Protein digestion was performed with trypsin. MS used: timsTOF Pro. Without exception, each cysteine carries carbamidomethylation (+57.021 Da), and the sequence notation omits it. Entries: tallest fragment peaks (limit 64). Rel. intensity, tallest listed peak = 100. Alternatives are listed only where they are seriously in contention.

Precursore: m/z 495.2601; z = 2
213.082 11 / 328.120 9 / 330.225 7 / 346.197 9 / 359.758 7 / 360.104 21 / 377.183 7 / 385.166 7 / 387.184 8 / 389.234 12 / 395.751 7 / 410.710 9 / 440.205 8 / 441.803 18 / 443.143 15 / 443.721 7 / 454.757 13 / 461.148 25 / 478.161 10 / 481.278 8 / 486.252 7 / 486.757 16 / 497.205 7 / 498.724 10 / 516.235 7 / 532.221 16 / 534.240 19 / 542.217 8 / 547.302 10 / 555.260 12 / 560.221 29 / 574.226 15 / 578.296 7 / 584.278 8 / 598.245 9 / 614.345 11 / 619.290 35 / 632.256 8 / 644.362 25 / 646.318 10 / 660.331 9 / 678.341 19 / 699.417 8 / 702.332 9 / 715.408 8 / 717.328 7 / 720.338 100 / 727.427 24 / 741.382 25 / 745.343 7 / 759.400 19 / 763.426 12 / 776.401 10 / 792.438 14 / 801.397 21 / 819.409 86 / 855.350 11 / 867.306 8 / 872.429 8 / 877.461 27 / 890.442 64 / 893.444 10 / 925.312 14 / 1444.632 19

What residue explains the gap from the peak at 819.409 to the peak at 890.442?
gap=71.033; residue=alanine (A); residue mass=71.037

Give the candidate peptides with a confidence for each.
VAVTDDEIK
Chance of being right: 99%

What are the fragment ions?
360.104  int. DDE
387.184  int. AVTD
389.234  y3
461.148  int. TDDE
486.252  b5
619.290  y5
702.332  y6-H2O
720.338  y6
801.397  y7-H2O
819.409  y7
872.429  y8-H2O
890.442  y8

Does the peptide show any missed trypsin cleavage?
No missed cleavages.

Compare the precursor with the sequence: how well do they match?
Error in ppm: -2.1 (calculated m/z 495.2611).